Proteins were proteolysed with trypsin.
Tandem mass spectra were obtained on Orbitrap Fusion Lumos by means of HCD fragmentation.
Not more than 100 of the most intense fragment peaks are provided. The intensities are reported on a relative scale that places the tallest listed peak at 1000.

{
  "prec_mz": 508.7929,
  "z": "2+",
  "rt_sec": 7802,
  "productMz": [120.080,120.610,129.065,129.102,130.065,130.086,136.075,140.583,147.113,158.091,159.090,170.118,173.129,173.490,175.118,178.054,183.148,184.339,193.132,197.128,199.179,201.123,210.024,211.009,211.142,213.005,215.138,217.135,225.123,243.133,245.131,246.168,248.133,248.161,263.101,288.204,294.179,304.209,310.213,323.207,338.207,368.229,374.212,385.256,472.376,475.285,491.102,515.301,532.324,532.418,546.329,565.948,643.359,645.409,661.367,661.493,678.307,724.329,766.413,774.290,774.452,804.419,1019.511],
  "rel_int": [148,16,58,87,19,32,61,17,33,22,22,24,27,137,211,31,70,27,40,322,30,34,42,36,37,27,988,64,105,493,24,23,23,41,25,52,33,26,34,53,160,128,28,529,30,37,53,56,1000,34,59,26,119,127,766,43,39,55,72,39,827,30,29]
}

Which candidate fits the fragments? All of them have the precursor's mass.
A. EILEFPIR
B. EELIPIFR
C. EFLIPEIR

A, EILEFPIR. Number of matched b and y ions: 7 for A, 4 for B and 2 for C.

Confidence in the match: firm, 99%
Explained peaks:
ion	m/z
F immonium	120.080
y1-NH3+	158.091
y1+	175.118
PI-CO internal	183.148
PI internal	211.142
a2+	215.138
FP-CO internal	217.135
b2-H2O+	225.123
b2+	243.133
FP internal	245.131
y2+	288.204
b3-H2O+	338.207
y3-NH3+	368.229
y3+	385.256
y4-NH3+	515.301
y4+	532.324
y5-H2O+	643.359
y5+	661.367
y6+	774.452